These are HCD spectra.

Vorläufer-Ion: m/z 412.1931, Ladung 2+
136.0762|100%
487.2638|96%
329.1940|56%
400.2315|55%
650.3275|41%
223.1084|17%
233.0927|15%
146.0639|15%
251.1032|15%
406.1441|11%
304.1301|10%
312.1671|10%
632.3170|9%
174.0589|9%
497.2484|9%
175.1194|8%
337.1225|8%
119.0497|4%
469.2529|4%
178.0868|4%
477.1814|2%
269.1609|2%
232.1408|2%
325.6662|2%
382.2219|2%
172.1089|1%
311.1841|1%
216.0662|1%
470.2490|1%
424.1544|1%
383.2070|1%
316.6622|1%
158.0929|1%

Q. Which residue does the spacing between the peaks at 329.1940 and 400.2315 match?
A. The gap amounts to 71.0375; the matching residue is alanine (A) at residue mass 71.0371.

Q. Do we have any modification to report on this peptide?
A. Yes. Modification list: acetylation on the N-terminus.

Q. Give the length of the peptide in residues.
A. A total of 7 residues.

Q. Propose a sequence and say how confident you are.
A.
1. (+42.01)-MYSAPGR | 0.99

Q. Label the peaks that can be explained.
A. 175.1194: y1+, 232.1408: y2+, 329.1940: y3+, 400.2315: y4+, 487.2638: y5+, 650.3275: y6+, 325.6662: y6++, 174.0589: b1+, 337.1225: b2+, 424.1544: b3+, 158.0929: y1-NH3+, 311.1841: y3-H2O+, 312.1671: y3-NH3+, 382.2219: y4-H2O+, 383.2070: y4-NH3+, 469.2529: y5-H2O+, 632.3170: y6-H2O+, 316.6622: y6-H2O++, 406.1441: b3-H2O+, 477.1814: b4-H2O+, 146.0639: a1+, 223.1084: int YS-CO, 233.0927: int YS-H2O, 251.1032: int YS, 136.0762: imm. Y

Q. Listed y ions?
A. y1, y2, y3, y4, y5 and y6.

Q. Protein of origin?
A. Proteasome subunit beta type-1 (PSMB1, P20618), residues 7 to 13.